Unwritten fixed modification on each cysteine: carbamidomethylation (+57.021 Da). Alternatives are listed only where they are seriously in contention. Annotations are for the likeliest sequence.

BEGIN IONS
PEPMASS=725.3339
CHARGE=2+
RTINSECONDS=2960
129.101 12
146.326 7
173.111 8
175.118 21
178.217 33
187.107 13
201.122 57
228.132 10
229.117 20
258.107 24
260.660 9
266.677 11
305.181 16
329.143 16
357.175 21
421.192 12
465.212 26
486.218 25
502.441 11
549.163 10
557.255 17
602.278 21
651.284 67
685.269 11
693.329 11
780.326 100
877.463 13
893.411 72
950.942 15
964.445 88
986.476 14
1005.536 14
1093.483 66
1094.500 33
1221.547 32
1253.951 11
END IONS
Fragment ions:
175.12: y1
651.28: y5
780.33: y6
893.41: y7
964.45: y8
1093.48: y9
1221.55: y10
229.12: b2
357.18: b3
486.22: b4
557.26: b5
201.12: a2
258.11: internal QE
329.14: internal QEA
Candidate: DIQEALESCQTR - near certain, 99%
Mods: only the fixed ones; Precursor mass error: -2.3 ppm; Share of listed intensity explained: 66%; Cleavages seen: 7 of 11; Protein match: Transmembrane and coiled-coil domain protein 3 (TMCC3, Q9ULS5); Protein positions: 375-386; Species: Homo sapiens

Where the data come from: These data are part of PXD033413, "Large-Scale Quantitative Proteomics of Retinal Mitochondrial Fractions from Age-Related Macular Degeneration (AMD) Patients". Species sampled: Homo sapiens. Recorded for this sample: material: retinal pigment epithelium, organelle-enriched fraction; clinical group: early AMD (Minnesota Grading System stage 2). Proteolytic enzyme: trypsin. Data were collected on Orbitrap Fusion Lumos.